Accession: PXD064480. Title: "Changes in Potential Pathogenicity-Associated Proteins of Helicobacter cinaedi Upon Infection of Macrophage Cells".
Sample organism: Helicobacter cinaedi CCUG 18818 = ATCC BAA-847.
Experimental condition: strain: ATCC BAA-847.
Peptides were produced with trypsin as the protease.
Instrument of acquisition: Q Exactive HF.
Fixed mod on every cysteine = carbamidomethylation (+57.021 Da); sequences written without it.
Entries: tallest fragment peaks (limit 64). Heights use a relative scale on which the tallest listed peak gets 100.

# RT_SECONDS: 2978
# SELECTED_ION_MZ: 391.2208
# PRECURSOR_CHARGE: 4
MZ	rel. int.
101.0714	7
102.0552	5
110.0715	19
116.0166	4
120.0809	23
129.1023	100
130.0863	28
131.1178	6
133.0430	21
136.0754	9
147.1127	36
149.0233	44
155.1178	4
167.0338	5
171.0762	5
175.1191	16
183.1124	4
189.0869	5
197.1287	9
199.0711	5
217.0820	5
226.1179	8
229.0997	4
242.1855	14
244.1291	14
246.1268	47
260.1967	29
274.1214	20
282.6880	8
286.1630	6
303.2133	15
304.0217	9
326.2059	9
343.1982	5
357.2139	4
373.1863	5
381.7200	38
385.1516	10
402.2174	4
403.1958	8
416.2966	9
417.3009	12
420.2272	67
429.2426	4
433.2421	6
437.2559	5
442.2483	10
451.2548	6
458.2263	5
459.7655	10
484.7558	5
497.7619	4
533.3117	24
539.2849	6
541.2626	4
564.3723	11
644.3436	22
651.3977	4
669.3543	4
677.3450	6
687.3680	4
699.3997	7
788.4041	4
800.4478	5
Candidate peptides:
* LKDKVDTTQLCLK [99%]
PTMs: only the fixed ones
Theoretical neutral mass: 1560.8545 Da
Precursor error: -0.3 ppm
Matched intensity: 47%
Bonds covered: 10 of 12
Source protein: ATP-dependent RNA helicase (deaD, A0AAI8QGY4)
Residues: 412-424
Neutral mass: 1560.854 Da
Residues the ladder does not order: L1-K2, V5-D6
Matched peaks:
ion	m/z
y1	147.1127
y2	260.1967
y3	420.2272
y4	533.3117
y9²⁺	539.2849
b2	242.1855
b3	357.2139
b6	699.3997
b7	800.4478
b8²⁺	451.2548
y1-H2O	129.1023
y1-NH3	130.0863
y3-H2O	402.2174
y3-NH3	403.1958
y5-NH3	644.3436
b8-H2O²⁺	442.2483
int(DKV)	343.1982
int(DKVD)	458.2263
imm Q	101.0714
imm C(cam)	133.0430